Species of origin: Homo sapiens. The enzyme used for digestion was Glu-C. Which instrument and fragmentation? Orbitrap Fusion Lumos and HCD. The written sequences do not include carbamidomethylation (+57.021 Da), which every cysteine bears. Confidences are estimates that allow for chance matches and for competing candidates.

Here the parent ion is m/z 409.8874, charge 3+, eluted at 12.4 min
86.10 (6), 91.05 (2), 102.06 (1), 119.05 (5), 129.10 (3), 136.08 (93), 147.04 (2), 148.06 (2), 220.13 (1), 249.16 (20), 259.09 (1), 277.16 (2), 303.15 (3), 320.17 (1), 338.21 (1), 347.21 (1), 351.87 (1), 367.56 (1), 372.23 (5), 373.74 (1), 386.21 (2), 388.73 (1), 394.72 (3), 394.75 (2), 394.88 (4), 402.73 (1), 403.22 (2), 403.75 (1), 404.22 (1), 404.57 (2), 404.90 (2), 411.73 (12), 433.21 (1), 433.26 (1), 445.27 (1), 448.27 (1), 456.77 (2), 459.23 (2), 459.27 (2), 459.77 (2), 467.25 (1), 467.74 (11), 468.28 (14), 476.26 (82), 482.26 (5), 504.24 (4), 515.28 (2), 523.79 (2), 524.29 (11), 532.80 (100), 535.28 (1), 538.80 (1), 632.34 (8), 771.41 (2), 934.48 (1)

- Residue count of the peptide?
  Number of residues: 9.

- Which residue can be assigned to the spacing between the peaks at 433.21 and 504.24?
  The gap comes to 71.03. The residue that fits is alanine (A), residue mass 71.04.

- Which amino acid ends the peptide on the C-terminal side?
  It is glutamate (E).

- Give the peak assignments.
  y1+ 148.06, y3+ 433.21, y4+ 504.24, y5+ 632.34, y6++ 394.72, y7++ 476.26, y8++ 532.80, b2+ 277.16, y2-H2O+ 259.09, y6-NH3+ 771.41, y6-NH3++ 386.21, y7-NH3+ 934.48, y7-H2O++ 467.25, y7-NH3++ 467.74, y8-H2O++ 523.79, y8-NH3++ 524.29, a2+ 249.16, parent-NH3+++ 404.22, internal YR 320.17, internal LYR 433.26, internal YRK 448.27, Imm-L/I 86.10, Imm-E 102.06, Imm-Y 136.08

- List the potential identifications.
  YLYRKAREE, confident

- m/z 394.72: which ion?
  The peak at m/z 394.72 is y6++: the last 6 residues (RKAREE), charge 2+.

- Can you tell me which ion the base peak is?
  It is y8++ at m/z 532.80: the last 8 residues (LYRKAREE), charge 2+.

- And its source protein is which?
  U3 small nucleolar ribonucleoprotein protein IMP4 (IMP4, Q96G21), residues 12 to 20.